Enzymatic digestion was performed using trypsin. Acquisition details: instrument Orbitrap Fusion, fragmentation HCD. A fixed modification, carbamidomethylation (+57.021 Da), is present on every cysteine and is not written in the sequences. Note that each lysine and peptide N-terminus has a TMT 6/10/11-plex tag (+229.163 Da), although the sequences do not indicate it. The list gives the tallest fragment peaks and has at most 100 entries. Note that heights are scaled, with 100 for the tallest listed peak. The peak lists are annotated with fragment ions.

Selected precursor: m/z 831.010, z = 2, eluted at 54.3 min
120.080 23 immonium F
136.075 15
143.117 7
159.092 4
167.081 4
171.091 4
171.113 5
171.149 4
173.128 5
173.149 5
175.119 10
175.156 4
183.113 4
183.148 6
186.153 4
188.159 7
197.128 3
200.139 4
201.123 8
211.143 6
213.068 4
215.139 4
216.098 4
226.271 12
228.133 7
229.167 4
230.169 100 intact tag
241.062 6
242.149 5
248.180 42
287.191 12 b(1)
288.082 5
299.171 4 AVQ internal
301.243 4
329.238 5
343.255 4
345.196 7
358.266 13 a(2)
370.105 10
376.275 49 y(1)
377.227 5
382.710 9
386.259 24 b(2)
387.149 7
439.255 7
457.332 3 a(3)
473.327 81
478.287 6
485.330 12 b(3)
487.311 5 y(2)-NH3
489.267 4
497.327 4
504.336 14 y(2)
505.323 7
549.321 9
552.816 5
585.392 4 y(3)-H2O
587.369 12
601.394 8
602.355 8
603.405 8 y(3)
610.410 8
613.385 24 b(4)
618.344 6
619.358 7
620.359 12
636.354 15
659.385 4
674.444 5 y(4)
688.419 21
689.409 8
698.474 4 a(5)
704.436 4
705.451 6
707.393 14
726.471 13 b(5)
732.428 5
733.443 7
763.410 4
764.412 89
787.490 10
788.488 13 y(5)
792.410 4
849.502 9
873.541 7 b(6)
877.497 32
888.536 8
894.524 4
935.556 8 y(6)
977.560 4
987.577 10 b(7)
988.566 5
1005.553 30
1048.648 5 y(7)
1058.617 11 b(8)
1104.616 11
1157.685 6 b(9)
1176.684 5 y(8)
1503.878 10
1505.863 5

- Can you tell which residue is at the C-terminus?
  K, lysine.

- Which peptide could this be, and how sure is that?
  GVVQLFNAVQK
How sure: near certain
Next best: none in contention